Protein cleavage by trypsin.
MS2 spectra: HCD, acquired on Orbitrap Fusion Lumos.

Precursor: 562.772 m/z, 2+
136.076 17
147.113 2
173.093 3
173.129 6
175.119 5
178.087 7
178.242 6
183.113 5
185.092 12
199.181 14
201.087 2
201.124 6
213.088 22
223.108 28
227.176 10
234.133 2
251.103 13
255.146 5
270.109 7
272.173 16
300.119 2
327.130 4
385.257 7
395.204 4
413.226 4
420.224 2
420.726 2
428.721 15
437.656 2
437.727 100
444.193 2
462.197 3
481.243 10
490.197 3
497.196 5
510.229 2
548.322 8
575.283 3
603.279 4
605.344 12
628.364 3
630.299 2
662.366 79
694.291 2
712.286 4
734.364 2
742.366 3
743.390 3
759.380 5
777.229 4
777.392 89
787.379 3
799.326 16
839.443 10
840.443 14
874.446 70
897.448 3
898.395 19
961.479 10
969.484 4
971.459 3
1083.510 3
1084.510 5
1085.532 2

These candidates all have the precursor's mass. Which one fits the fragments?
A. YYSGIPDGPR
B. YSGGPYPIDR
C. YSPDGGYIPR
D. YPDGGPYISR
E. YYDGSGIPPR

Candidate C, YSPDGGYIPR.

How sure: 0.99
Annotation: 437.727 is y_8++ | 777.392 is y_7 | 662.366 is y_6 | 874.446 is y_8 | 223.108 is a_2 | 213.088 is internal PD | 136.076 is imm(Y) | 272.173 is y_2 | 428.721 is y_8-H2O++ | 251.103 is b_2 | 185.092 is internal SP | 605.344 is y_5 | 481.243 is y_9++ | 961.479 is y_9 | 548.322 is y_4 | 270.109 is internal PDG | 385.257 is y_3 | 255.146 is y_2-NH3 | 175.119 is y_1 | 759.380 is y_7-H2O | 603.279 is internal PDGGYI | 327.130 is internal PDGG | 490.197 is internal PDGGY | 300.119 is internal SPD